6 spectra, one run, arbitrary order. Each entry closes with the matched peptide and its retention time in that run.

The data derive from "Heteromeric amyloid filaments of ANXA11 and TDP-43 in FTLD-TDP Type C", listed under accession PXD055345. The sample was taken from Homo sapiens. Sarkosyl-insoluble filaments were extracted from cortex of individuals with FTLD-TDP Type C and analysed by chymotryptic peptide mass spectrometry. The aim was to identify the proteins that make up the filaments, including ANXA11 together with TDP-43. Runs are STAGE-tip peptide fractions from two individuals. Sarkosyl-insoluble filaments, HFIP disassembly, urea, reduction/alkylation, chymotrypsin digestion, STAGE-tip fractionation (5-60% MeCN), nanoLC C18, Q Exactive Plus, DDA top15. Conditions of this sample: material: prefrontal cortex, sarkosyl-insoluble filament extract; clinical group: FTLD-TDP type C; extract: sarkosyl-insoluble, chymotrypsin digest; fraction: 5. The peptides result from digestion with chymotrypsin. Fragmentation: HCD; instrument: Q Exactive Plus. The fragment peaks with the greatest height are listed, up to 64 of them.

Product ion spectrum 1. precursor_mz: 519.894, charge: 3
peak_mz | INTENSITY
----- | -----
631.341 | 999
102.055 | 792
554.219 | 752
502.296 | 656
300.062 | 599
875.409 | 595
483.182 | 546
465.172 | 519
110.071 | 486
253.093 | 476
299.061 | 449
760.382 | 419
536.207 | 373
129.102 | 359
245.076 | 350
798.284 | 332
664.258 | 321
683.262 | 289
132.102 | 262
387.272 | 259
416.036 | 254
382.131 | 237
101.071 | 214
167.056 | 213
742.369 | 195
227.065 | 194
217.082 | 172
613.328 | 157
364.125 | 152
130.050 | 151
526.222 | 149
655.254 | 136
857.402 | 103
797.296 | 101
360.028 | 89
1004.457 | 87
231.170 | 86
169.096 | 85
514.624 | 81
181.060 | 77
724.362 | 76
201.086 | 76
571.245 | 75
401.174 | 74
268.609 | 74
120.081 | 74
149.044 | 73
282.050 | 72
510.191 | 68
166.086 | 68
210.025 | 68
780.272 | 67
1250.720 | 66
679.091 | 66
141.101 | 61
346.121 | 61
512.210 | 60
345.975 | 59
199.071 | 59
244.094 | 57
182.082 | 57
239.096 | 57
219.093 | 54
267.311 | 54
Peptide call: HDETAQ[+0.9840]DEEDRVL
Estimated confidence: 0.99
Interpreted peaks: Imm-E at 102.06 | Imm-H at 110.07 | y1 at 132.10 | int(AQ[+0.9840]) at 201.09 | int(DE-CO) at 217.08 | int(DE-H2O) at 227.07 | y2 at 231.17 | int(DE) at 245.08 | b2 at 253.09 | b5-H2O++ at 268.61 | int(DET) at 346.12 | b3-H2O at 364.13 | b3 at 382.13 | y3 at 387.27 | int(EDR) at 401.17 | b4-H2O at 465.17 | b4 at 483.18 | y4 at 502.30 | a5 at 526.22 | b5-H2O at 536.21 | b5 at 554.22 | y5-H2O at 613.33 | y5 at 631.34 | b11-H2O++ at 655.25 | b11++ at 664.26 | b6 at 683.26 | y6-H2O at 742.37 | y6 at 760.38 | b7-H2O at 780.27 | b7 at 798.28 | y7-H2O at 857.40 | y7 at 875.41 | y8 at 1004.46
RT: 40.9 min

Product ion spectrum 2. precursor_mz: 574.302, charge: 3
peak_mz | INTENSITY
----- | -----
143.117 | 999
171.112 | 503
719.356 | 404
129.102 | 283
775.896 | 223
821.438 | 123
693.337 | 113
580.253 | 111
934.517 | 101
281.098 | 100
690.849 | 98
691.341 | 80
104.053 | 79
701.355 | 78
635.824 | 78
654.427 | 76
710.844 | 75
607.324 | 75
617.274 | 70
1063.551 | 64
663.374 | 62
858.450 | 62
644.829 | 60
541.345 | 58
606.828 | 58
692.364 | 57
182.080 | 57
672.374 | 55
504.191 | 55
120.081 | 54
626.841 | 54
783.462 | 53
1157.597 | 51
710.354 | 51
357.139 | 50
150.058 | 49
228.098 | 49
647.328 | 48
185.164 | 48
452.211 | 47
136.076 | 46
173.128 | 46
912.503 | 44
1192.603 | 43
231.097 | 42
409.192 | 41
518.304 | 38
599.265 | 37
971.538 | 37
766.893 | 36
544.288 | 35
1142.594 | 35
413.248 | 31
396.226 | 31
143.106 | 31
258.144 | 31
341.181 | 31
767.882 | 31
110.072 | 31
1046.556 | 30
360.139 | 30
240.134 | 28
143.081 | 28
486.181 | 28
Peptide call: AVIGSTEELKIGNKMM
Estimated confidence: 0.99
Interpreted peaks: Imm-M at 104.05 | a2 at 143.12 | y1 at 150.06 | b2 at 171.11 | int(TE) at 231.10 | int(IGS-H2O) at 240.13 | int(IGS) at 258.14 | y2 at 281.10 | int(TEE) at 360.14 | y3 at 409.19 | int(KIGN) at 413.25 | y5 at 580.25 | y11++ at 647.33 | y12++ at 690.85 | y6 at 693.34 | y13-H2O++ at 710.35 | y13-NH3++ at 710.84 | y13++ at 719.36 | y14-H2O++ at 766.89 | y14++ at 775.90 | y7 at 821.44 | y8 at 934.52 | y9 at 1063.55 | y10 at 1192.60
RT: 78.3 min

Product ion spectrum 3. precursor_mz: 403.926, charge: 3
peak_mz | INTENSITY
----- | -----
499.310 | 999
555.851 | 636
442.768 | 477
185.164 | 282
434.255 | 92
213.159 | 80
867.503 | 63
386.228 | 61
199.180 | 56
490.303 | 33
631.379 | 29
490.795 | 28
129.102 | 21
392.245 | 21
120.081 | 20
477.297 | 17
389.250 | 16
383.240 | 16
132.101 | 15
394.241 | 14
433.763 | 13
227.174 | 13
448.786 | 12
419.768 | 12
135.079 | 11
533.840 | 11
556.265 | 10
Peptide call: VIIPRIERTL
Estimated confidence: 0.99
Interpreted peaks: y1 at 132.10 | a2 at 185.16 | int(II-CO) at 199.18 | b2 at 213.16 | int(II) at 227.17 | y3 at 389.25 | y6++ at 394.24 | y7-H2O++ at 433.76 | y7-NH3++ at 434.26 | y7++ at 442.77 | y8-H2O++ at 490.30 | y8-NH3++ at 490.80 | y8++ at 499.31 | y9++ at 555.85 | y5 at 631.38 | y7-NH3 at 867.50
RT: 76.7 min

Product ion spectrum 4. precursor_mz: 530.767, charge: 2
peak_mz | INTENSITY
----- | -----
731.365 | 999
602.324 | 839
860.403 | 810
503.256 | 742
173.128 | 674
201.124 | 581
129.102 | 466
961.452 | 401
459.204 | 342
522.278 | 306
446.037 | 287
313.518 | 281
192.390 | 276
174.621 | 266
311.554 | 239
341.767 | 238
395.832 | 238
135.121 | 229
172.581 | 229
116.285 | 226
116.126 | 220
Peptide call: VTEEVAREQ
Estimated confidence: 0.98
Interpreted peaks: a2 at 173.13 | b2 at 201.12 | b4 at 459.20 | y4 at 503.26 | y5 at 602.32 | y6 at 731.37 | y7 at 860.40 | y8 at 961.45
RT: 15.9 min

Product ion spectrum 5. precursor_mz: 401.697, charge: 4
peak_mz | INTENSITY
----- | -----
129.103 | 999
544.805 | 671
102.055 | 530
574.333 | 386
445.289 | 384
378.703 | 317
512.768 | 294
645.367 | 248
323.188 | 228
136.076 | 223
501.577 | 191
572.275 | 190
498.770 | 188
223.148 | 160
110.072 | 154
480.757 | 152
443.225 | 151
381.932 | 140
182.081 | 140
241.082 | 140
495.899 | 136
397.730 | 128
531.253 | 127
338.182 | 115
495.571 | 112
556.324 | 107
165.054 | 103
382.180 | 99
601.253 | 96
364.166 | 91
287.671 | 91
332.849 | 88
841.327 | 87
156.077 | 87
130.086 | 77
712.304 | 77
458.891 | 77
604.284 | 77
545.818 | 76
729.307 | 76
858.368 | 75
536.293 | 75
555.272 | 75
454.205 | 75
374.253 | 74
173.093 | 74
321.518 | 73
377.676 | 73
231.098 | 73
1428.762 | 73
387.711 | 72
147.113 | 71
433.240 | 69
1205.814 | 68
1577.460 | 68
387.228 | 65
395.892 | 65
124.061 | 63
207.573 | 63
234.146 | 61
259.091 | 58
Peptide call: TQRGEEEEAEARAK
Estimated confidence: 0.99
Interpreted peaks: Imm-E at 102.06 | y1-H2O at 129.10 | y1-NH3 at 130.09 | y1 at 147.11 | y4++ at 223.15 | y5++ at 287.67 | y6++ at 323.19 | y3 at 374.25 | y7-H2O++ at 378.70 | y7++ at 387.71 | y8-H2O++ at 443.23 | y4 at 445.29 | y12+++ at 458.89 | y13+++ at 501.58 | y5-H2O at 556.32 | b5 at 572.28 | y5 at 574.33 | y6 at 645.37
RT: 12.7 min

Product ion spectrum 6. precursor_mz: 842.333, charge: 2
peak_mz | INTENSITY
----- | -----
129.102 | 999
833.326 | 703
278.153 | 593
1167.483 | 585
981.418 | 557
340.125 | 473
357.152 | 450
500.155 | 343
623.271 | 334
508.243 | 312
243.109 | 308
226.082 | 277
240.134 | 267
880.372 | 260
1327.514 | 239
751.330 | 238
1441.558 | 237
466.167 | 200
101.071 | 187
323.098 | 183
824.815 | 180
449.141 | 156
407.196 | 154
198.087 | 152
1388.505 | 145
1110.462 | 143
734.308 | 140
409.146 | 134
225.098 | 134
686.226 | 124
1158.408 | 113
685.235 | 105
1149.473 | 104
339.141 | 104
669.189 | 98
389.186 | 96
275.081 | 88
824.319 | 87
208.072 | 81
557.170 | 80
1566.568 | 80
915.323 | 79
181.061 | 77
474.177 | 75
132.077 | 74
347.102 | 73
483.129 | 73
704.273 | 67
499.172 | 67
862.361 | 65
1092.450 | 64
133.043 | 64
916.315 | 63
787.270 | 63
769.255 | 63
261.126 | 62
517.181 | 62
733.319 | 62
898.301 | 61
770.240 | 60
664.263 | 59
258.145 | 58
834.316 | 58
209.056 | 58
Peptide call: QNNC[+57.0215]GETEQDTEKM
Estimated confidence: 0.99
Interpreted peaks: a1 at 101.07 | Imm-C(cam) at 133.04 | b2-H2O at 225.10 | b2-NH3 at 226.08 | int(EK-H2O) at 240.13 | b2 at 243.11 | int(EK) at 258.15 | y2-NH3 at 261.13 | int(NC[+57.0215]) at 275.08 | y2 at 278.15 | b3-H2O at 339.14 | b3-NH3 at 340.13 | int(C[+57.0215]GE) at 347.10 | b3 at 357.15 | y3-H2O at 389.19 | y3 at 407.20 | b4-H2O at 499.17 | b4-NH3 at 500.16 | y4 at 508.24 | b4 at 517.18 | y5 at 623.27 | y11++ at 664.26 | b6-H2O at 685.24 | b6-NH3 at 686.23 | y6-H2O at 733.32 | y6-NH3 at 734.31 | y6 at 751.33 | b7-NH3 at 787.27 | p-H2O++ at 833.33 | y7-H2O at 862.36 | y7 at 880.37 | b8-H2O at 915.32 | b8-NH3 at 916.32 | y8 at 981.42 | y9-H2O at 1092.45 | y9 at 1110.46 | y10-H2O at 1149.47 | b10-H2O at 1158.41 | y10 at 1167.48 | y11 at 1327.51 | b12-H2O at 1388.51 | y12 at 1441.56
RT: 19.2 min